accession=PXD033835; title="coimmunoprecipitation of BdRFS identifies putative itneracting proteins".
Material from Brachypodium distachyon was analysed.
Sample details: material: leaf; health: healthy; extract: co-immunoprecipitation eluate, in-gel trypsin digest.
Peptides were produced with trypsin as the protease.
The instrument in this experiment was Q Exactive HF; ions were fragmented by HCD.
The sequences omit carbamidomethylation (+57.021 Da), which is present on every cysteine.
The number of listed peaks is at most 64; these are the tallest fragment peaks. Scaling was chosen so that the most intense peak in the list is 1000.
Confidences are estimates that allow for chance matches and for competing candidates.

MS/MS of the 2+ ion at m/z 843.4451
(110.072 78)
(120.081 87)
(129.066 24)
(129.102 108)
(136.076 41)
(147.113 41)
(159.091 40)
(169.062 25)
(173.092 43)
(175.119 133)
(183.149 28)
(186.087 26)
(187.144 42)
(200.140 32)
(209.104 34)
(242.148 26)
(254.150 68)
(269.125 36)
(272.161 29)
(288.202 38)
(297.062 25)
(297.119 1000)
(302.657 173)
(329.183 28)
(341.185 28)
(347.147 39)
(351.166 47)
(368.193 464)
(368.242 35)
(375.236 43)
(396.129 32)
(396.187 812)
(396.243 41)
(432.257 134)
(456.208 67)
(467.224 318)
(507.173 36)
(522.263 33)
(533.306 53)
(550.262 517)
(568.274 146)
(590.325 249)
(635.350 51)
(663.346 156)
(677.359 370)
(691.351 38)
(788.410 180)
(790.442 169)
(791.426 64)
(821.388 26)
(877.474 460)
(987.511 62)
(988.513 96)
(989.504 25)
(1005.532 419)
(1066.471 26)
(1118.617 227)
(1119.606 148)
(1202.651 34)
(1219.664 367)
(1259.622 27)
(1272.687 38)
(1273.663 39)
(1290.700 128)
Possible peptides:
1) [-17.0265]-QGQVATLQSLSGTGSLR 99%
Calculated mass: 1684.8744 Da
Intensity explained: 79%
Protein: aspartate transaminase (LOC100831644, I1IDH8)
Location: 145-161
Organism: Brachypodium distachyon
Observed mass: 1684.876 Da
Peak labels:
175.12: y1
288.20: y2
375.24: y3
432.26: y4
533.31: y5
590.33: y6
677.36: y7
790.44: y8
877.47: y9
1005.53: y10
1118.62: y11
1219.66: y12
1290.70: y13
169.06: b2
297.12: b3
396.19: b4
467.22: b5
568.27: b6
988.51: y10-NH3
1272.69: y13-H2O
1273.66: y13-NH3
550.26: b6-H2O
663.35: b7-H2O
269.13: a3
368.19: a4
173.09: int AT
186.09: int GQ
242.15: int LQ
254.15: int VAT-H2O
272.16: int VAT
329.18: int LQS